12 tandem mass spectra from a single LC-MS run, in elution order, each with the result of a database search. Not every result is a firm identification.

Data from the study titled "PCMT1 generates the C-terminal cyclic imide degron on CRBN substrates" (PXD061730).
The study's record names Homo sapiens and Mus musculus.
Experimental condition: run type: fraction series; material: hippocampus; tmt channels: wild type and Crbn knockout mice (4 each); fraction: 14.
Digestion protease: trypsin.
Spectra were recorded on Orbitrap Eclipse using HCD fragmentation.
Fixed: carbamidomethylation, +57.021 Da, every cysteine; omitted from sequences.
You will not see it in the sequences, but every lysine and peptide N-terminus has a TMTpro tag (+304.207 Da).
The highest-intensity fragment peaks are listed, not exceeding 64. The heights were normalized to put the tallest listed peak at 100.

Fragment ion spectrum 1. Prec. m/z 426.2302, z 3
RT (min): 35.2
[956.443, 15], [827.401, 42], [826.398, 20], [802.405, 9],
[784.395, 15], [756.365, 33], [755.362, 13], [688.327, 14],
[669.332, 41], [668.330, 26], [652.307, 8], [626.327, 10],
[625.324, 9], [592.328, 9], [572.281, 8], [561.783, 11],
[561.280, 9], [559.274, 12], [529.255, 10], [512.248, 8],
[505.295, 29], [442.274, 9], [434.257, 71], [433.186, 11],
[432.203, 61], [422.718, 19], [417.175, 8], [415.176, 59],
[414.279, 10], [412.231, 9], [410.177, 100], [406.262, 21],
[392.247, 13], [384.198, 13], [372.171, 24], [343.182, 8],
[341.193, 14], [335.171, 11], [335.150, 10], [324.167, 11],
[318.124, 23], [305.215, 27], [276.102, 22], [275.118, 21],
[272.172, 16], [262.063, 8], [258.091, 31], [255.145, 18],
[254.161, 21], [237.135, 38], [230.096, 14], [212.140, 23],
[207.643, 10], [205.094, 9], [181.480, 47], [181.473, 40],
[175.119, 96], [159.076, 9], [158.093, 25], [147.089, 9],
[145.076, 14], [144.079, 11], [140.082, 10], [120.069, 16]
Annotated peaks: 175.119 (y1) | 335.150 (y2) | 432.203 (y3) | 343.182 (y5^2+) | 434.257 (b1) | 505.295 (b2) | 592.328 (b3) | 158.093 (y1-NH3) | 318.124 (y2-NH3) | 415.176 (y3-NH3) | 668.330 (y5-NH3) | 755.362 (y6-NH3) | 826.398 (y7-NH3) | 406.262 (a1) | 341.193 (int. SPR) | 412.231 (int. ASPR) | 305.215 (cleaved tag)
Peptide candidates:
1. EASPRPCR (confidence 0.90)
PTMs: only the fixed ones; Calculated mass: 1275.6678 Da

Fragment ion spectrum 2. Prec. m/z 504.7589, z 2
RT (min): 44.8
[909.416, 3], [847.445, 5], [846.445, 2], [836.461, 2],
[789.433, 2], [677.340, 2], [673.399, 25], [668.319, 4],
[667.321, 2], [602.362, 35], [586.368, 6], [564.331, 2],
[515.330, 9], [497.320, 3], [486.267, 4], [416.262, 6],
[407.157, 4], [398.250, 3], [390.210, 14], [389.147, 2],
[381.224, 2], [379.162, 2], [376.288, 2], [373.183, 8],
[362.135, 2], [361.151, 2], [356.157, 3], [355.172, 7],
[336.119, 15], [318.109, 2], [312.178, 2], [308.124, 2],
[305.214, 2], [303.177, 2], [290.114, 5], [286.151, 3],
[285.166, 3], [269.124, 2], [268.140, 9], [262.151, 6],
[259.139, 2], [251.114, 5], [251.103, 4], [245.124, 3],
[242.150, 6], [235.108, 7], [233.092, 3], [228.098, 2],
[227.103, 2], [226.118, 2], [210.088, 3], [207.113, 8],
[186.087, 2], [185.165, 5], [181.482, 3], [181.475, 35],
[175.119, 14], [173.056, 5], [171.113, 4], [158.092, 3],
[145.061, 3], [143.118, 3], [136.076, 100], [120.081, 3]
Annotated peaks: no ion series assigned
Peptide candidates: unknown

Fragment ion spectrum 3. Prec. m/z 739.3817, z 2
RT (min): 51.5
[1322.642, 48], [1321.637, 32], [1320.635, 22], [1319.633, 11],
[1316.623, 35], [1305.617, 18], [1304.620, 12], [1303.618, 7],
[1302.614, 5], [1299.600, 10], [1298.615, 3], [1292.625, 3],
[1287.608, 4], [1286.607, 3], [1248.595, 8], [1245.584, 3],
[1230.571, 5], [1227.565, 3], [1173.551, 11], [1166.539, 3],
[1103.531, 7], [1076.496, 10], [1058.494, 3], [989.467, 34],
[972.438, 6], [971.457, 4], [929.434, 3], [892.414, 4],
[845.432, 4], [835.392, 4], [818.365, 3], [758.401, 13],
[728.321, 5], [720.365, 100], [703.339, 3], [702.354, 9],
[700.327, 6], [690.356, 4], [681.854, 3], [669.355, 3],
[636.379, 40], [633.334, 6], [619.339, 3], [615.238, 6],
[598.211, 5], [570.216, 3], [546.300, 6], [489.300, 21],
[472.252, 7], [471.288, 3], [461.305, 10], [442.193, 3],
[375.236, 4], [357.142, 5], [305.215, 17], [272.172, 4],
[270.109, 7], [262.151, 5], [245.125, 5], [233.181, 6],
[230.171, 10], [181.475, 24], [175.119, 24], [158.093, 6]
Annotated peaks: no ion series assigned
Peptide candidates: unidentified

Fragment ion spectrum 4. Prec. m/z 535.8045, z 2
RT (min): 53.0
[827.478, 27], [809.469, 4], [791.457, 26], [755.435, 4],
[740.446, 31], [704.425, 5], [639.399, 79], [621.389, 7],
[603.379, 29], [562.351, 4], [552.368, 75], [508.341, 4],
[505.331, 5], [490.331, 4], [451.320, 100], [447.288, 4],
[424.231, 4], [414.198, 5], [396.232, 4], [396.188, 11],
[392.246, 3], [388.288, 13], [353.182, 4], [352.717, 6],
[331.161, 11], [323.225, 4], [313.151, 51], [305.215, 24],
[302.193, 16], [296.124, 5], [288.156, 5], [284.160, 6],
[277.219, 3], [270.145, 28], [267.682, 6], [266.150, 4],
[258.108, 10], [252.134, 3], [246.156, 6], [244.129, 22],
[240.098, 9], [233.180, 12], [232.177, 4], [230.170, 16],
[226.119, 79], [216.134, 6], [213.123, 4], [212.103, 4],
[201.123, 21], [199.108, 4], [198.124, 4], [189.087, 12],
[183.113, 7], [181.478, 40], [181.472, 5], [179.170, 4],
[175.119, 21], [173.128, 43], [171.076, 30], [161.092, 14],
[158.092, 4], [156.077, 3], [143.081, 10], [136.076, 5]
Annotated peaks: no ion series assigned
Peptide candidates: unknown

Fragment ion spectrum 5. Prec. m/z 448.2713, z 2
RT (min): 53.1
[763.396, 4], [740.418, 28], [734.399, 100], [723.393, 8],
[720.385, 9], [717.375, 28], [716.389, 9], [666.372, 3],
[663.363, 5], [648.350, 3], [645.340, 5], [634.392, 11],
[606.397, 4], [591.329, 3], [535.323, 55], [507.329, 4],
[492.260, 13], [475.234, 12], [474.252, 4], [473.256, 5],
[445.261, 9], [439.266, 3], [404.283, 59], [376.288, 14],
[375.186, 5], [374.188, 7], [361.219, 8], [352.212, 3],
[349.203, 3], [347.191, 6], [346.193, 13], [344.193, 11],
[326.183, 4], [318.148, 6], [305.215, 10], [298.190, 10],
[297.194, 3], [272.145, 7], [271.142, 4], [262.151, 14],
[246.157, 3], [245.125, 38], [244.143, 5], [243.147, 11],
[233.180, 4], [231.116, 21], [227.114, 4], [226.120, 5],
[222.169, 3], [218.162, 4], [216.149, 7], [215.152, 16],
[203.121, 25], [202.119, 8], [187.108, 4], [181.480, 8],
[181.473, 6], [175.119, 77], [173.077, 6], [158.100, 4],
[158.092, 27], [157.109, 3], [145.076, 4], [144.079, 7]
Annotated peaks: no ion series assigned
Peptide candidates: none found

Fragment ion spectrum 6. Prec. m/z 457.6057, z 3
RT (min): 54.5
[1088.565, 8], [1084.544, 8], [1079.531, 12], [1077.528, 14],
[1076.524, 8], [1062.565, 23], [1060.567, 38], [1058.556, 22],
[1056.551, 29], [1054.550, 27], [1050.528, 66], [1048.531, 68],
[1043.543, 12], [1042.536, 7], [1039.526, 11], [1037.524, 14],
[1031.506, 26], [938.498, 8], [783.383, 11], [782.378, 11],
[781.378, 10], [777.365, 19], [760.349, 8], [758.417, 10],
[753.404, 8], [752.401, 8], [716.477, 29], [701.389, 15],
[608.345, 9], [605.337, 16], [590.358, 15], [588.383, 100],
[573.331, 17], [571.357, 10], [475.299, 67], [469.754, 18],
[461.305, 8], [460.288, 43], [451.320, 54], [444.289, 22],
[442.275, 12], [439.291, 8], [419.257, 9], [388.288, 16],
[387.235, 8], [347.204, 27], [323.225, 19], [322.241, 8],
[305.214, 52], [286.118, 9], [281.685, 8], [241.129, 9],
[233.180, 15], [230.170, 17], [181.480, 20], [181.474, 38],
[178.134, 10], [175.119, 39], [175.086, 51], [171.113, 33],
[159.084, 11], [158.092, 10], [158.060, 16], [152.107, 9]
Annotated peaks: no ion series assigned
Peptide candidates: unidentified

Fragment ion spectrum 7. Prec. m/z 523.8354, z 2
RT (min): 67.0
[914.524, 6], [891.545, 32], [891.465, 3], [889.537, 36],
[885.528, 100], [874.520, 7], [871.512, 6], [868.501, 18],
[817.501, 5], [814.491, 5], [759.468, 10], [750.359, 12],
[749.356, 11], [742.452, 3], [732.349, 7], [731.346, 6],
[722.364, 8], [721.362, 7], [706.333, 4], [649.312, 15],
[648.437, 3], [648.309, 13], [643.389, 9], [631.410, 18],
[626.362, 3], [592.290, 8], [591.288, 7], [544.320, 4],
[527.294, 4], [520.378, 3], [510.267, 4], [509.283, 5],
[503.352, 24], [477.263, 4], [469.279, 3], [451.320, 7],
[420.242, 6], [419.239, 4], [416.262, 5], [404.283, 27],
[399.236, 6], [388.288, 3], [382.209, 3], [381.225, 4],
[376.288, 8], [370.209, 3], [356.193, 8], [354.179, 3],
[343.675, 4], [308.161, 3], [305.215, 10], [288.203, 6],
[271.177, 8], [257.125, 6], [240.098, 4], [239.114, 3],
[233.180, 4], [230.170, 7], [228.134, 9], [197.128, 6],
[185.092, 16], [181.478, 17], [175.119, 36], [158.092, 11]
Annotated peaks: no ion series assigned
Peptide candidates: none found

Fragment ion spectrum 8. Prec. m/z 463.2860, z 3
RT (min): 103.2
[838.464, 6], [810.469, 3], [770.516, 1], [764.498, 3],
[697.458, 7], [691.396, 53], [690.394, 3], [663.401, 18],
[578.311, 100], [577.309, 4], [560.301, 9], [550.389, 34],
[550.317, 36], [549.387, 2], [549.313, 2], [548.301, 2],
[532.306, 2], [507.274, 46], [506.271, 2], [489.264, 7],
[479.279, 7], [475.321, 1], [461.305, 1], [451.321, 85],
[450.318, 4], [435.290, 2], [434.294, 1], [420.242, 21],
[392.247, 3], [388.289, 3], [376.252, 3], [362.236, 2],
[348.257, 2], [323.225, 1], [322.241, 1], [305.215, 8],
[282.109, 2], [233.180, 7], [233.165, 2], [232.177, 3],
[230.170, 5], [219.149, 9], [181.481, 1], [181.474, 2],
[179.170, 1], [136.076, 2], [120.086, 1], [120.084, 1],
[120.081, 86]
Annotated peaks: 451.321 (y1) | 550.389 (y2) | 697.458 (y3) | 420.242 (b1) | 507.274 (b2) | 578.311 (b3) | 691.396 (b4) | 838.464 (b5) | 434.294 (y1-NH3) | 489.264 (b2-H2O) | 560.301 (b3-H2O) | 392.247 (a1) | 479.279 (a2) | 550.317 (a3) | 663.401 (a4) | 810.469 (a5) | 120.081 (immonium F) | 305.215 (cleaved tag)
Peptide candidates:
1. DSALFVK (confidence 0.90)
PTMs: only the fixed ones; Calculated mass: 1386.8368 Da

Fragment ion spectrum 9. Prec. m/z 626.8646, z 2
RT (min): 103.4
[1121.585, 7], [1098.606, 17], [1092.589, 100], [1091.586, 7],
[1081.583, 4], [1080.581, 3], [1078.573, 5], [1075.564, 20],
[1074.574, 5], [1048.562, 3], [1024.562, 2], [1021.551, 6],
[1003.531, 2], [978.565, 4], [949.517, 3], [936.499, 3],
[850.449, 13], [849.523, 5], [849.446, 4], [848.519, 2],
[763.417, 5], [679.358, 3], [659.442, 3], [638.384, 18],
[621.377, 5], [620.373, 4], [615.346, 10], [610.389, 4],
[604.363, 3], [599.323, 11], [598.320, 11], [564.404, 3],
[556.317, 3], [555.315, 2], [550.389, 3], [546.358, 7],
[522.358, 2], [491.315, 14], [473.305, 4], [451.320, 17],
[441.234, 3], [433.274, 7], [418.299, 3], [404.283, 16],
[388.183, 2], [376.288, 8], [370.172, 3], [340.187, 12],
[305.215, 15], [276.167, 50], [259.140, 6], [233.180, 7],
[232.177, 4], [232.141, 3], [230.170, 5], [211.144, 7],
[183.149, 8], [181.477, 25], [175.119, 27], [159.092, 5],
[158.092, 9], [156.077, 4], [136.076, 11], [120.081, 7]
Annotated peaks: 175.119 (y1) | 276.167 (y2) | 615.346 (y5) | 849.446 (y7) | 404.283 (b1) | 491.315 (b2) | 638.384 (b3) | 848.519 (b5) | 158.092 (y1-NH3) | 259.140 (y2-NH3) | 388.183 (y3-NH3) | 598.320 (y5-NH3) | 473.305 (b2-H2O) | 620.373 (b3-H2O) | 376.288 (a1) | 610.389 (a3) | 340.187 (int. PLE) | 441.234 (int. PLET) | 120.081 (immonium F) | 305.215 (cleaved tag)
Peptide candidates:
1. VSFPLETR (confidence 0.85)
2. something unlisted (confidence 0.15)
PTMs: only the fixed ones; Calculated mass: 1251.7148 Da

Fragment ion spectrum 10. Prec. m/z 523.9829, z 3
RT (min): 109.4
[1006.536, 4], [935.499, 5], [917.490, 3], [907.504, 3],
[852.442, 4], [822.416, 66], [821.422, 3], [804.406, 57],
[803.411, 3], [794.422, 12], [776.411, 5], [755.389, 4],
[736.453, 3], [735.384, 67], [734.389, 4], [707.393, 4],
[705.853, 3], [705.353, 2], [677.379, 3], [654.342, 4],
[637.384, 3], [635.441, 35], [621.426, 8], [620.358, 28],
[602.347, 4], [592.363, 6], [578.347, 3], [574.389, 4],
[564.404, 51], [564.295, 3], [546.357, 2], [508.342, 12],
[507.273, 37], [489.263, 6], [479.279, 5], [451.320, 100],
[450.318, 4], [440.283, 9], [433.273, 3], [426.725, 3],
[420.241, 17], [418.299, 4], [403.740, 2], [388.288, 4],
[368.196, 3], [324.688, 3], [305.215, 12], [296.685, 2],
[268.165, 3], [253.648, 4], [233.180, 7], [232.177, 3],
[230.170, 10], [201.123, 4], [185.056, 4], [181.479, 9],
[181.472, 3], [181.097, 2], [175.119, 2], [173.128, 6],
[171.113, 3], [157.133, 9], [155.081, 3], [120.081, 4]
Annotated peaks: 451.320 (y1) | 564.404 (y2) | 635.441 (y3) | 822.416 (b4) | 935.499 (b5) | 1006.536 (b6) | 804.406 (b4-H2O) | 917.490 (b5-H2O) | 794.422 (a4) | 907.504 (a5) | 305.215 (cleaved tag)
Peptide candidates:
1. M(ox)LPCLAIK (confidence 0.35)
2. something unlisted (confidence 0.65)

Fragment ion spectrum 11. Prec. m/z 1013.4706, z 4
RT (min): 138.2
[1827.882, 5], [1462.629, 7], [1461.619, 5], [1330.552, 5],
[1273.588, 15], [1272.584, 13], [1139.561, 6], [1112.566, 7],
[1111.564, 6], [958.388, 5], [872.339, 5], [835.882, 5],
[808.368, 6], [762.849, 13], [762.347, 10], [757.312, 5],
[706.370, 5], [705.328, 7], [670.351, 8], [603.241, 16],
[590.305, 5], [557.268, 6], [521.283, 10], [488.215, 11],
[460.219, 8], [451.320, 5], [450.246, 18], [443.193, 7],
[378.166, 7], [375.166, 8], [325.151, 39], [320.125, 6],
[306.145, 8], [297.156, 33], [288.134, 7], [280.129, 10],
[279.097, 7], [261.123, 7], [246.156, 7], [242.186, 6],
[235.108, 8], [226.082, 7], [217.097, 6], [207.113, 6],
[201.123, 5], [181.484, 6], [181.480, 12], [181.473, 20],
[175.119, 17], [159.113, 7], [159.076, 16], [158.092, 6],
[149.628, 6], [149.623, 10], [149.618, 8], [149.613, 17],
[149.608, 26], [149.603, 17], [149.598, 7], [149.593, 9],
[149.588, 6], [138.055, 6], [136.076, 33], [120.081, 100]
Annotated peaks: no ion series assigned
Peptide candidates: no reliable match

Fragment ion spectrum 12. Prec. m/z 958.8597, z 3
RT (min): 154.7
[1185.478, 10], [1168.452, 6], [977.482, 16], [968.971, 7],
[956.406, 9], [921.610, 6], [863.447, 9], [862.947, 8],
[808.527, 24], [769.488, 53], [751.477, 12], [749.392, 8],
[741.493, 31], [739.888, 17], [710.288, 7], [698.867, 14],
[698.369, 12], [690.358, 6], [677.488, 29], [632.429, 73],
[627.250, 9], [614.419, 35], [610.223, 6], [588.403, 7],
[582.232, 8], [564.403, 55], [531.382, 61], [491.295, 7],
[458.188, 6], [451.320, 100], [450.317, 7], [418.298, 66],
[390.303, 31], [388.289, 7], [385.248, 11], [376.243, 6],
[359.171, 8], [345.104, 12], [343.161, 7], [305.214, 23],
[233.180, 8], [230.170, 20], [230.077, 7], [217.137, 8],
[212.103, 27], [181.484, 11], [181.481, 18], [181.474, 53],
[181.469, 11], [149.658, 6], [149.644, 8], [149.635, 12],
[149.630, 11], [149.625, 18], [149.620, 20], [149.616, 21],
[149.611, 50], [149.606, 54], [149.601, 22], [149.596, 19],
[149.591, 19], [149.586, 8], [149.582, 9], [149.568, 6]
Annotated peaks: no ion series assigned
Peptide candidates: not identified